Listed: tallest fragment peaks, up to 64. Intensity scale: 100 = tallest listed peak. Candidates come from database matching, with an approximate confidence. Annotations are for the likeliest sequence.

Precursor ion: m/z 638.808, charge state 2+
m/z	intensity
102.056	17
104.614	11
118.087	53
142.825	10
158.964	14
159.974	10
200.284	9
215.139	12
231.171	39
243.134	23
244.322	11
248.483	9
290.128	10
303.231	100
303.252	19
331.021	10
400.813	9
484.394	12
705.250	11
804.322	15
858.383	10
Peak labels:
* 118.09 = y(1)
* 231.17 = y(2)
* 705.25 = b(7)
* 804.32 = b(8)
* 102.06 = imm E
Sequences that fit:
- GDNAEM(+15.99)AVIELV (prob. 90%)
Intensity explained: 33%
Bond coverage: 4 of 11
Protein match: Large ribosomal subunit protein bL17 (rplQ, P73296)
Taxon: Synechocystis sp.
Order not shown by the fragments: G1-A7, I9-E10

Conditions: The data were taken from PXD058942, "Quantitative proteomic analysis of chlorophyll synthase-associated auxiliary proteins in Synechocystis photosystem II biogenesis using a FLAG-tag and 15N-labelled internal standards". Species of origin: Synechocystis sp. PCC 6803. Sample conditions: strain: FLAG-ChlG/ΔchlG/ΔhliC; genotype: FLAG-tagged ChlG, chlG deletion, hliC knockout; material: thylakoid membranes; treatment: high light (300 µmol photons m-2 s-1); time: 2 h high light; medium: BG11; extract: anti-FLAG pulldown of FLAG-ChlG complexes. The protease used was trypsin. Tandem mass spectra were obtained on Q Exactive HF.